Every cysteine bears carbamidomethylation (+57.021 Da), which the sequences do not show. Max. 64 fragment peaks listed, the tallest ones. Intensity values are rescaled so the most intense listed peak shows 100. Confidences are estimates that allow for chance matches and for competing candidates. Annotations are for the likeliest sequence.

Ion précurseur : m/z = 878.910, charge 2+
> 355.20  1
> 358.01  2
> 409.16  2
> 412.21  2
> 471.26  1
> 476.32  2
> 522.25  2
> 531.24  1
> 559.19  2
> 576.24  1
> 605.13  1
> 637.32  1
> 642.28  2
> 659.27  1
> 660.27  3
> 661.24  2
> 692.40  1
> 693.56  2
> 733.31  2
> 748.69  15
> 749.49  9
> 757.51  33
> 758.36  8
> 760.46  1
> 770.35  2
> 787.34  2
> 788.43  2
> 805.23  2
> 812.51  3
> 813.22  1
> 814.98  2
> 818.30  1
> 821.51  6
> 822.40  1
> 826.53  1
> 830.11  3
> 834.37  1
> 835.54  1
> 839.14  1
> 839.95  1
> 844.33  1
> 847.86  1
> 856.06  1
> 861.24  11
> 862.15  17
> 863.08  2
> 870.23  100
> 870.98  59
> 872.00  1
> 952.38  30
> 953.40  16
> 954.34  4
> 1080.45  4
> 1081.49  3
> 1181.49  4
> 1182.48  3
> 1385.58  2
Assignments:
870.23	parent-H2O++
757.51	y13++
952.38	y8
953.40	y8 M+1
748.69	y13-H2O++ or y13-NH3++
1181.49	y10
1080.45	y9
660.27	b6-NH3
1182.48	y10 M+1
412.21	b4-NH3
814.98	y14++
693.56	y12++
Ranking:
1) QDQGFTKPYSEETAR (0.99)
Chemical formula: C75H113N21O28
Calculated monoisotopic mass: 1755.8064 Da
Cleavages seen: 6 of 14

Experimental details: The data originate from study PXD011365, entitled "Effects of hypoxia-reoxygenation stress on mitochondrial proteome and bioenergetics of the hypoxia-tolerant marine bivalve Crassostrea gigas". The biological source of the sample is Magallana gigas. The sample: material: gill mitochondria; extract: phosphoprotein-enriched mitochondrial proteins. Digestion was done with trypsin. MS2 resolution: low (0.5 m/z tolerance).